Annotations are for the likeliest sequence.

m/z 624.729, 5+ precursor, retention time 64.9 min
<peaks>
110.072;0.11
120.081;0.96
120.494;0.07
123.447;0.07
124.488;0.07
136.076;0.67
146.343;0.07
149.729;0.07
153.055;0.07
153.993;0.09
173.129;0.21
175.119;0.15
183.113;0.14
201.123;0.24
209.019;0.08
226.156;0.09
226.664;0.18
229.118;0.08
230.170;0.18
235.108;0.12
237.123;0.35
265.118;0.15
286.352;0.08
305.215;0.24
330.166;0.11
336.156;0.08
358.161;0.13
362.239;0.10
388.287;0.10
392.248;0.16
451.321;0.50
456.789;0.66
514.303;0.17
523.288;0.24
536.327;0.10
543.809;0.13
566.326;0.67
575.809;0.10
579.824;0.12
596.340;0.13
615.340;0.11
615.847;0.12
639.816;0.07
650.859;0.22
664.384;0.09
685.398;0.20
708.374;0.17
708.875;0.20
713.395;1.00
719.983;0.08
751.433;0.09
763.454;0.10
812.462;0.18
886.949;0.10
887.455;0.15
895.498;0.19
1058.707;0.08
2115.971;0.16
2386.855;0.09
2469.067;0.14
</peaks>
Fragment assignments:
110.07 immonium H
120.08 immonium F
136.08 immonium Y
173.13 int. VT-CO
183.11 int. VT-H2O
201.12 int. VT
229.12 int. VE
235.11 int. YA
237.12 int. TY-CO
265.12 int. TY
305.22 intact tag
330.17 int. TVE
336.16 int. TYA
358.16 int. VEE
362.24 b1
451.32 y1
456.79 y5++
514.30 y6++
566.33 b3
579.82 y7++
615.34 y8++
615.85 y8++ 13C
650.86 y9++
685.40 a4
708.37 y10++
708.88 y10++ 13C
713.40 b4
812.46 b5
886.95 y13++
887.46 y13++ 13C
895.50 b6-H2O
Interpretation: [+304.2071]-GFGFVTYATVEEVDAAMN[+0.9840]ARPHK[+304.2071]
Assignment confidence: near certain
Other candidates: none found
Modifications: a TMTpro tag on the N-terminus, deamidation on N18 and a TMTpro tag on K23; Calculated mass: 3118.6043 Da; Share of listed intensity explained: 73%

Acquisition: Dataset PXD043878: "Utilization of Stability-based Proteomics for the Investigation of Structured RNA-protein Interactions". The biological source of the sample is Homo sapiens. The sample: strain: LNCaP; material: nuclear lysate. The proteins had been digested by trypsin. Spectra were recorded on Orbitrap Exploris 480 using HCD fragmentation.